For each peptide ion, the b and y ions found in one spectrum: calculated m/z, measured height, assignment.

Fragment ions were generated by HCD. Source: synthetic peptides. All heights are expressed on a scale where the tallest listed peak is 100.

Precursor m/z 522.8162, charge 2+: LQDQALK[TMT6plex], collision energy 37
803.482:97 (y5)
688.456:33 (y4)
560.397:80 (y3)
556.273:4 (b5)
489.360:89 (y2)
485.235:3 (b4)
376.276:100 (y1)
357.177:18 (b3)
242.150:48 (b2)

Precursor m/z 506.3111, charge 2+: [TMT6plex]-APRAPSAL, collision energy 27
880.520:8 (b7)
711.415:66 (y7)
625.398:8 (b4)
554.361:18 (b3)
458.261:22 (y5)
440.764:100 (b7(2+))
405.245:36 (b6(2+))
387.224:56 (y4)
361.729:6 (b5(2+))
313.203:71 (b4(2+))
301.207:98 (b1)
203.139:40 (y2)
132.102:24 (y1)

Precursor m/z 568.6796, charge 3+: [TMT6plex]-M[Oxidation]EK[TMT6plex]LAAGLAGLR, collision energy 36
841.525:22 (y9)
765.460:12 (b11(2+))
728.441:36 (y8)
708.918:42 (b10(2+))
680.407:16 (b9(2+))
664.417:57 (y11(2+))
657.404:39 (y7)
644.889:23 (b8(2+))
599.895:45 (y10(2+))
588.347:30 (b7(2+))
586.367:25 (y6)
559.836:7 (b6(2+))
529.346:4 (y5)
524.317:28 (b5(2+))
506.248:4 (b2)
488.799:12 (b4(2+))
432.257:9 (b3(2+))
416.262:12 (y4)
377.206:6 (b1)
345.224:6 (y3)
329.206:3 (y7(2+))
288.203:1 (y2)
175.119:100 (y1)

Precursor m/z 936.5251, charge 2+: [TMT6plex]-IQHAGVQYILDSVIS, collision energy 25
1239.705:5 (b9)
1126.621:5 (b8)
963.557:5 (b7)
884.004:70 (b14(2+))
835.499:11 (b6)
827.462:48 (b13(2+))
777.927:100 (b12(2+))
734.411:91 (b11(2+))
679.409:5 (b4)
676.898:45 (b10(2+))
633.345:2 (y6)
620.356:70 (b9(2+))
563.814:32 (b8(2+))
482.282:7 (b7(2+))
471.313:2 (b2)
219.134:2 (y2)

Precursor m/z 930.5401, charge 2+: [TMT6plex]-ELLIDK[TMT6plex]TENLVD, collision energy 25
1388.783:4 (y10)
1275.699:4 (y9)
1162.615:6 (y8)
1047.588:15 (y7)
864.021:100 (b11(2+))
814.487:61 (b10(2+))
813.492:18 (b5)
757.945:14 (b9(2+))
700.924:15 (b8(2+))
698.465:6 (b4)
636.402:3 (b7(2+))
585.879:4 (b6(2+))
585.381:6 (b3)
472.297:5 (b2)
359.213:5 (b1)

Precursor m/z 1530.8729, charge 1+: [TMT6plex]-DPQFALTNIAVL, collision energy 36
1300.710:5 (b10)
1229.673:9 (b9)
1116.589:31 (b8)
1002.546:17 (b7)
901.498:41 (b6)
788.414:82 (b5)
717.377:66 (b4)
570.308:52 (b3)
442.250:9 (b2)
345.197:100 (b1)

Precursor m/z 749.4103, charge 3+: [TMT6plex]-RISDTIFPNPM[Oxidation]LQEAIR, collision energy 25
1545.809:4 (y13)
1331.678:4 (y11)
1273.710:18 (b9)
1184.609:41 (y10)
1087.556:8 (y9)
1062.615:64 (b7)
1036.556:4 (b16(2+))
980.014:3 (b15(2+))
973.514:42 (y8)
944.495:4 (b14(2+))
915.546:21 (b6)
879.974:3 (b13(2+))
876.461:3 (y7)
815.945:4 (b12(2+))
802.462:3 (b5)
759.403:7 (b11(2+))
729.425:9 (y6)
701.414:4 (b4)
685.885:1 (b10(2+))
666.342:24 (y11(2+))
637.359:55 (b9(2+))
616.341:7 (y5)
592.808:71 (y10(2+))
580.337:13 (b8(2+))
544.282:3 (y9(2+))
531.811:100 (b7(2+))
487.260:53 (y8(2+))
458.277:18 (b6(2+))
401.735:4 (b5(2+))
359.240:4 (y3)
351.211:24 (b4(2+))
175.119:7 (y1)

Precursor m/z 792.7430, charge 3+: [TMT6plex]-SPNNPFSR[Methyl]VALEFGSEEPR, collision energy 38
1233.611:7 (y11)
1134.543:12 (y10)
1101.555:6 (b18(2+))
1063.505:7 (y9)
1053.029:23 (b17(2+))
1030.513:18 (y18(2+))
988.507:14 (b16(2+))
981.987:3 (y17(2+))
973.494:5 (b7)
950.421:7 (y8)
924.966:4 (y16(2+))
923.986:6 (b15(2+))
886.462:5 (b6)
880.470:5 (b14(2+))
867.944:6 (y15(2+))
851.959:4 (b13(2+))
821.379:12 (y7)
819.418:1 (y14(2+))
778.425:16 (b12(2+))
745.884:2 (y13(2+))
739.394:2 (b5)
713.904:2 (b11(2+))
674.310:6 (y6)
657.362:4 (b10(2+))
642.341:25 (b4)
621.843:1 (b9(2+))
572.309:3 (b8(2+))
530.257:1 (y4)
528.298:7 (b3)
401.214:10 (y3)
317.202:33 (b1)
272.172:100 (y2)
175.119:16 (y1)